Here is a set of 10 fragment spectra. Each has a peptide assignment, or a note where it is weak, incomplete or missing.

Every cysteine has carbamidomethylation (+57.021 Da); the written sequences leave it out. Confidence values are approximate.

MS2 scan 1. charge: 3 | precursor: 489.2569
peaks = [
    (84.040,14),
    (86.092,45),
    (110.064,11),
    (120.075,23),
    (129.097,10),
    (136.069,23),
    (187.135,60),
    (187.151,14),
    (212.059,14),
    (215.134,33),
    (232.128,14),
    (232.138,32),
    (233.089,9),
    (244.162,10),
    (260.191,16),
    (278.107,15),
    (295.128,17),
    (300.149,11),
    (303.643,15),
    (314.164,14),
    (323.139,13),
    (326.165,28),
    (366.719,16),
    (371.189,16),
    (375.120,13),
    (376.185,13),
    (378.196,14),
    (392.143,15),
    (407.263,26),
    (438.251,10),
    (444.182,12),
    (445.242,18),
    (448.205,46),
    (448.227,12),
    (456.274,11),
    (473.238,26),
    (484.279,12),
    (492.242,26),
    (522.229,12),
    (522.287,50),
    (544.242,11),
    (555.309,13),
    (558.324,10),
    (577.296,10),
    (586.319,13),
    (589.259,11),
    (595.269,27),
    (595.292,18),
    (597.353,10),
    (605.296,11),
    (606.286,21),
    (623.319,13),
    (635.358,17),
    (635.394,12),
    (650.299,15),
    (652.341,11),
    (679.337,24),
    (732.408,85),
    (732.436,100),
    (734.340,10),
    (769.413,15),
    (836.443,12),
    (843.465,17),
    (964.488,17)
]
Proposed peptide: TLYNNQPIDFLK (99%)
Modifications: none
Formula: C68H104N16O20
Theoretical neutral mass: 1464.7613 Da
Source protein: Bleomycin hydrolase (BLMH, Q13867)
Residues whose order the peaks leave open: T1-L2, P7-I8, L11-K12
Peak labels:
732.44,y6
522.29,y4
215.13,b2
473.24,PIDF internal
407.26,y3
492.24,b4
606.29,b5
843.47,y7-NH3
260.19,y2
366.72,y6++
378.20,b3
586.32,PIDFL internal
376.19,IDF internal
589.26,b5-NH3
734.34,b6

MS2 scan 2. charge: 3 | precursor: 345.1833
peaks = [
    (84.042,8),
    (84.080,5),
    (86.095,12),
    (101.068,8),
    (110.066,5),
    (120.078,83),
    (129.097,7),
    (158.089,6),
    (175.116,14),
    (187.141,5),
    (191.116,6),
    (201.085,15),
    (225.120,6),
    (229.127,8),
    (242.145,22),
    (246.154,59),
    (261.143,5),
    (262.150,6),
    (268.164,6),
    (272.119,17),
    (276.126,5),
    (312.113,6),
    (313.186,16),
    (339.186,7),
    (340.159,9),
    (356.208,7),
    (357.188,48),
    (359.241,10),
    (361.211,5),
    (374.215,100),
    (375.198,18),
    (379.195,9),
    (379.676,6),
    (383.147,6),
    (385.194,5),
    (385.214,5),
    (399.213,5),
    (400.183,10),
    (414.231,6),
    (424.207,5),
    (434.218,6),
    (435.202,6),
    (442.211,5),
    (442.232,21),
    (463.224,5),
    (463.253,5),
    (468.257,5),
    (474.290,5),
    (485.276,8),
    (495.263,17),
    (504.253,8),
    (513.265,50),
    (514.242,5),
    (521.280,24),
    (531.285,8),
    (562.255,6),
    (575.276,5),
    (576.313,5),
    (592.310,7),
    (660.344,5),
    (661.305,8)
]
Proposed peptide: LQAEAFQAR (99%)
Modifications: none
Formula: C45H72N14O14
Theoretical neutral mass: 1032.5352 Da
Source protein: Apolipoprotein E (APOE, P02649)
Residues whose order the peaks leave open: L1-Q2
Peak labels:
374.22,y3
120.08,imm. F
246.15,y2
513.27,b5
357.19,y3-NH3
521.28,y4
242.15,b2
442.23,b4
495.26,b5-H2O
313.19,b3
201.09,AE internal
175.12,y1
86.10,imm. L/I
400.18,QAEA internal
504.25,y4-NH3
229.13,y2-NH3
592.31,y5
339.19,prec-H2O+++
158.09,y1-NH3
225.12,b2-NH3
414.23,a4
261.14,y4++
660.34,b6

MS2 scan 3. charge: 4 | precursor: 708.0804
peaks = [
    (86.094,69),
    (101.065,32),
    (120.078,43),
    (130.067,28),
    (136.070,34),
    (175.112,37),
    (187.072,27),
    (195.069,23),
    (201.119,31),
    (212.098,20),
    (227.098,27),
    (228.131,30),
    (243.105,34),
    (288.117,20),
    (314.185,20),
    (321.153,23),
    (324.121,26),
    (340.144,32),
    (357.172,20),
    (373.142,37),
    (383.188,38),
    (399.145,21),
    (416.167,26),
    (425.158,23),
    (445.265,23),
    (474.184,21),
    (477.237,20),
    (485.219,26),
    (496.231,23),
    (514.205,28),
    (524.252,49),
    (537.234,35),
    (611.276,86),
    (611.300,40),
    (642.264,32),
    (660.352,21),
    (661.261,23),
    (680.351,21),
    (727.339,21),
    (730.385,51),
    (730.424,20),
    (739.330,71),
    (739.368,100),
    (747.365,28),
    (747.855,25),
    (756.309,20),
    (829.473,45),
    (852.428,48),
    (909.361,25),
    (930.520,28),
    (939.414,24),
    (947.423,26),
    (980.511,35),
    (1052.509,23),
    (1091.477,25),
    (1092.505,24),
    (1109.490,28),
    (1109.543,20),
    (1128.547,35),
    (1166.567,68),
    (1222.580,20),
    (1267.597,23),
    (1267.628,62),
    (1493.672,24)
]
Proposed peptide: GAFNFDQETVINPETGEQIQSWYR (90%)
Modifications: none
Formula: C126H181N33O42
Theoretical neutral mass: 2828.3042 Da
Source protein: Dipeptidyl peptidase 3 (DPP3, Q9NY33)
Residues whose order the peaks leave open: G1-E8, T9-V10, P13-E14, I19-Q20, W22-R24
Peak labels:
86.09,imm. L/I
1166.57,y9
524.25,y3
852.43,y6
120.08,imm. F
611.30,y4
980.51,y7
1109.49,b10
747.37,y12++
909.36,b8
1091.48,b10-H2O
1092.51,y8-NH3
321.15,y2-NH3
1267.60,y10
474.18,DQET internal
1109.54,y8
1222.58,b11

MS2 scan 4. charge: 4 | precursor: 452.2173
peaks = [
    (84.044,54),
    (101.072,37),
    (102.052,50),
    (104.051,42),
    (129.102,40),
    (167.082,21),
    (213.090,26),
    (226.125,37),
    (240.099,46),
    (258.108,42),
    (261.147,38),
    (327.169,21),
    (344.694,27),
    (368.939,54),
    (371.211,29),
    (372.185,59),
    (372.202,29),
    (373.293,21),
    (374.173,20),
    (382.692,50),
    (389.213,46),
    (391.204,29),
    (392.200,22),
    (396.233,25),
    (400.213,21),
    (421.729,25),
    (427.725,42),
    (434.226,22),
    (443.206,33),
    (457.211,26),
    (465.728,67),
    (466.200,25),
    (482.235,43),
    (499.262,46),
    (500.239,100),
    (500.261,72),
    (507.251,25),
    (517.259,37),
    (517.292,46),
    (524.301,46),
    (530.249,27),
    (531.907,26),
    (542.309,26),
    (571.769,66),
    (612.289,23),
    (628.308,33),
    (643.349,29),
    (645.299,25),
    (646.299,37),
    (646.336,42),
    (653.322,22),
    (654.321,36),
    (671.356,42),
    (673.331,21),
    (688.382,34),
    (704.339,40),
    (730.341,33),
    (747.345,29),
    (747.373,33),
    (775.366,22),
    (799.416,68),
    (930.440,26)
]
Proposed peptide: RKQEEQMETEQQNK (99%)
Modifications: none
Formula: C71H120N24O29S
Theoretical neutral mass: 1804.8374 Da
Source protein: PC4 and SFRS1-interacting protein (PSIP1, O75475)
Residues whose order the peaks leave open: R1-E4, T9-E10, Q12-K14
Peak labels:
500.24,y4-NH3
799.42,b6
465.73,b7++
571.77,b9-H2O++
372.19,y3-NH3
84.04,imm. E-H2O
389.21,y3
524.30,b4-H2O
104.05,imm. M
671.36,b5
129.10,y1-H2O
101.07,imm. Q
654.32,b5-NH3
628.31,y5-H2O
730.34,y6-NH3
747.37,y6
391.20,b6-H2O++
530.25,b8++
542.31,b4
457.21,b7-NH3++
930.44,b7
645.30,b10++
396.23,b3-NH3
327.17,b5-H2O++
400.21,b6++

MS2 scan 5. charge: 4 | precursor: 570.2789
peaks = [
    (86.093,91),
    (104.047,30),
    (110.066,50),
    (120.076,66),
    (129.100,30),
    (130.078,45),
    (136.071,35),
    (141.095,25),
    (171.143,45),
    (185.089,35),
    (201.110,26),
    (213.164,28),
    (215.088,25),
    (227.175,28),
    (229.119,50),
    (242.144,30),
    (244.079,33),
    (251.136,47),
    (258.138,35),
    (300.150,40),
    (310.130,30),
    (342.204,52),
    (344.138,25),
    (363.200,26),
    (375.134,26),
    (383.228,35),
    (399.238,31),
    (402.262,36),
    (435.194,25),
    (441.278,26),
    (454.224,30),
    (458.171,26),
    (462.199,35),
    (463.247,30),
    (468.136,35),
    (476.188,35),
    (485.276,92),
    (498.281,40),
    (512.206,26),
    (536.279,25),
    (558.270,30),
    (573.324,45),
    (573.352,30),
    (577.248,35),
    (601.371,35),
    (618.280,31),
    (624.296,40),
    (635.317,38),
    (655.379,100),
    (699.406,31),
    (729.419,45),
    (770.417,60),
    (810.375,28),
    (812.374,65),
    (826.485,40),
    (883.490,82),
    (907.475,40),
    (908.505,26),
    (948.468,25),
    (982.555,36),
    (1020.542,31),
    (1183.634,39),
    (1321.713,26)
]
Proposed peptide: CFCVECVDLLVGPGAAQAAIK (90%)
Modifications: only the fixed ones
Formula: C98H160N26O30S3
Theoretical neutral mass: 2277.0956 Da
Source protein: DNA (cytosine-5)-methyltransferase 3A (DNMT3A, Q9Y6K1)
Residues whose order the peaks leave open: C1-C3, V4-L10, G14-A15, A16-Q17, A18-K21
Peak labels:
655.38,y7-NH3
86.09,imm. L/I
883.49,y10
729.42,y8
826.49,y9
402.26,y4
982.56,y11
468.14,b3
601.37,y6
129.10,y1-H2O

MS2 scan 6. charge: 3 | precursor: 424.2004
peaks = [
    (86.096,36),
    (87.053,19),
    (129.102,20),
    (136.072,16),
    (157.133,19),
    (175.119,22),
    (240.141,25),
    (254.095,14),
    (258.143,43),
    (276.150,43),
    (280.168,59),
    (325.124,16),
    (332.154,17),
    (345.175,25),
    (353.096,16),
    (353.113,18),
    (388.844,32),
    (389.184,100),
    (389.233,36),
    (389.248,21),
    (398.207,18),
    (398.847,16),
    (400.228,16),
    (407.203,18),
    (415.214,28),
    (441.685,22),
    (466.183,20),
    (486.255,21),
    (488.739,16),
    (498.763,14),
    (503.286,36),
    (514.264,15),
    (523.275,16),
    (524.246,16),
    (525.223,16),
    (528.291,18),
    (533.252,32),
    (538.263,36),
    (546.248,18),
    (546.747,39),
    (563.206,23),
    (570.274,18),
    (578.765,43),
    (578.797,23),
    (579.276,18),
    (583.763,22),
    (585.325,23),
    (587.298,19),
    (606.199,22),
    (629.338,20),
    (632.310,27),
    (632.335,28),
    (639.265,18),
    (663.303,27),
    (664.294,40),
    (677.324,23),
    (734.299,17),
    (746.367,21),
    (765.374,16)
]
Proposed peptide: NCHLNENIEK (99%)
Modifications: only the fixed ones
Formula: C51H83N17O19S
Theoretical neutral mass: 1269.5772 Da
Residues whose order the peaks leave open: H3-L4, E9-K10
Peak labels:
258.14,y2-H2O
578.77,y9++
276.15,y2
503.29,y4
86.10,imm. L/I
389.23,y3
632.34,y5
441.69,b7++
486.26,y4-NH3
746.37,y6
129.10,y1-H2O
639.27,b5
525.22,b4
498.76,y8++

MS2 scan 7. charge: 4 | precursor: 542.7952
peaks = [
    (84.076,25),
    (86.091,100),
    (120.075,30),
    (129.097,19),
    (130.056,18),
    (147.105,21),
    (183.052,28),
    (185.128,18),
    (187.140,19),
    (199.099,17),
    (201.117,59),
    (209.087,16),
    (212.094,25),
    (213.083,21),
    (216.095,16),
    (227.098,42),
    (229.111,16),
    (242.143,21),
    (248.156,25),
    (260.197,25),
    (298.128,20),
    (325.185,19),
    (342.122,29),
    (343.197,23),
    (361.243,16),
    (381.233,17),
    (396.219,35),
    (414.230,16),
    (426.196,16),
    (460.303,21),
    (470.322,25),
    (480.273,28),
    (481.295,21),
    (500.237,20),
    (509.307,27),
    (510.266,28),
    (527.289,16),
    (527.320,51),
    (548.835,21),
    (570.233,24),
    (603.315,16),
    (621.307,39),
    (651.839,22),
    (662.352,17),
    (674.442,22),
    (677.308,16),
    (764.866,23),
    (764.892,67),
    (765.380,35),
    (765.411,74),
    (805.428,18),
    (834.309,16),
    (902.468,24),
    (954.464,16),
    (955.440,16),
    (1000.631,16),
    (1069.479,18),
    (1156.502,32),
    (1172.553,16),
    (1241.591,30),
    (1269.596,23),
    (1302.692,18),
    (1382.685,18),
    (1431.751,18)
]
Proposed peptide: LALQTIPEDLDLRDDSLLK (90%)
Modifications: none
Formula: C95H162N24O33
Theoretical neutral mass: 2167.1736 Da
Residues whose order the peaks leave open: L1-A2, L3-T5, D9-D11, L12-L17, L18-K19
Peak labels:
764.89,y13++
527.32,b5
480.27,y8++
510.27,y13+++
509.31,b5-H2O
260.20,y2
651.84,y11++
185.13,b2
1302.69,y11
1431.75,y12

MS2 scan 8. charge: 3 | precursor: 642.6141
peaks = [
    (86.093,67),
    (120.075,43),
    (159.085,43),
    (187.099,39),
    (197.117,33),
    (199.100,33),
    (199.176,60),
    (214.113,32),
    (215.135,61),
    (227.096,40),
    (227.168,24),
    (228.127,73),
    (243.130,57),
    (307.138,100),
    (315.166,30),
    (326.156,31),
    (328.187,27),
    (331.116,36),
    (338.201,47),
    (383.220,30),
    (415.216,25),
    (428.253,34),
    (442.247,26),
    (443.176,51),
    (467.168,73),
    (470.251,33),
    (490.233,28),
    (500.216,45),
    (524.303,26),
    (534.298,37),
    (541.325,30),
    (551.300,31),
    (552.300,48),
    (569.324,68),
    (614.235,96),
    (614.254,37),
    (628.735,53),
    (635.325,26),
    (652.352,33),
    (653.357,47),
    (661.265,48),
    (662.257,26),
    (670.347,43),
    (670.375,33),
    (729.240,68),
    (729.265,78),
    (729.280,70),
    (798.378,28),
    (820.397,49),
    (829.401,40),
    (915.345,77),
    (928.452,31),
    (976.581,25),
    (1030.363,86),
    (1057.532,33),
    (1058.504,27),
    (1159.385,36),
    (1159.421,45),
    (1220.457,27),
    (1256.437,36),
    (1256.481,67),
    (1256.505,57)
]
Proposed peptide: ELLNVTPEDWDFCCK (99%)
Modifications: only the fixed ones
Formula: C84H124N20O28S2
Theoretical neutral mass: 1924.8335 Da
Source protein: 5'-nucleotidase domain-containing protein 1 (NT5DC1, Q5TFE4)
Residues whose order the peaks leave open: E1-L2, L3-N4, C14-K15
Peak labels:
307.14,y2
614.24,y4
1030.36,y7
729.27,y5
915.35,y6
467.17,y3
569.32,b5
1256.48,y9
215.14,a2
243.13,b2
628.74,y9++
443.18,TPED internal
552.30,b5-NH3
338.20,b3-H2O
653.36,b6-NH3
1159.42,y8
670.38,b6
652.35,b6-H2O
470.25,b4
315.17,NVT internal

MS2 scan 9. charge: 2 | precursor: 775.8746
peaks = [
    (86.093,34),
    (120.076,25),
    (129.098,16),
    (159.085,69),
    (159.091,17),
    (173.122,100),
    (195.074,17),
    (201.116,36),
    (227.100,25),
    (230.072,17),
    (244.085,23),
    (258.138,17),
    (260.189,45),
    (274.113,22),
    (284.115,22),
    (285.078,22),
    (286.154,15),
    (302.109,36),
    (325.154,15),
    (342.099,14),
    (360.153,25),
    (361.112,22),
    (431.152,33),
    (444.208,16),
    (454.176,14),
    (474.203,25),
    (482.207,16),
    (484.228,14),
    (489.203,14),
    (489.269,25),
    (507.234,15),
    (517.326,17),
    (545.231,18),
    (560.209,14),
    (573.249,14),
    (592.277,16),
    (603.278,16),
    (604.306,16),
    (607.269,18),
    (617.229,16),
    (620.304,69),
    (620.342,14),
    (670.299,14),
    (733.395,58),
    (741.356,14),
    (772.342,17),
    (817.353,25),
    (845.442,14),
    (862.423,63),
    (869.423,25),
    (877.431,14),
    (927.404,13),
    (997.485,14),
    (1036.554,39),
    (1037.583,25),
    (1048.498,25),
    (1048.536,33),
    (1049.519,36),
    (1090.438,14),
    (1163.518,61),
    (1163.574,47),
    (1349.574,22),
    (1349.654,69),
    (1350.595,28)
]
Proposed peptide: no reliable match

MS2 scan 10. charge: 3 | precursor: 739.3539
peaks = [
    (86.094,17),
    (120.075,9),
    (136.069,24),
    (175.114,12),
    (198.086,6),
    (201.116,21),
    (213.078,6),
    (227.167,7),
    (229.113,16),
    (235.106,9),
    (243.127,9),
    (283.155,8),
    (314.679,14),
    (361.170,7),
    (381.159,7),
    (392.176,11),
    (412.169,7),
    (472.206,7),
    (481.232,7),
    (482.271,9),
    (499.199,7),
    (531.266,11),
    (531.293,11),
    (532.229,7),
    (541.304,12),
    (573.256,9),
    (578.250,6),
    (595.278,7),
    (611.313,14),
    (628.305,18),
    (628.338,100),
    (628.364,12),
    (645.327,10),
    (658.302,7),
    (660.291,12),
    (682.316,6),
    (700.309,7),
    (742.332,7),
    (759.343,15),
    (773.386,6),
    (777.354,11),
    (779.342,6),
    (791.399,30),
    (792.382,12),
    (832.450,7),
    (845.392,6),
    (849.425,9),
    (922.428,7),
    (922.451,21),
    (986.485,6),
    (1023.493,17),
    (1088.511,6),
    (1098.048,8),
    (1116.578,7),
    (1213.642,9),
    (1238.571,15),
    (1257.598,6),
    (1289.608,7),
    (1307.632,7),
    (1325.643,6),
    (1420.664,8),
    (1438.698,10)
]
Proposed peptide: no confident match

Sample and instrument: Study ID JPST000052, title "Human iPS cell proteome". Species sampled: Homo sapiens. Tryptic digest of iPS cell lysate analysed by one-shot nano LC-MS/MS on meter-scale monolithic silica capillary columns with a TripleTOF 5600. For digestion, trypsin was used. MS instrument: TripleTOF 5600.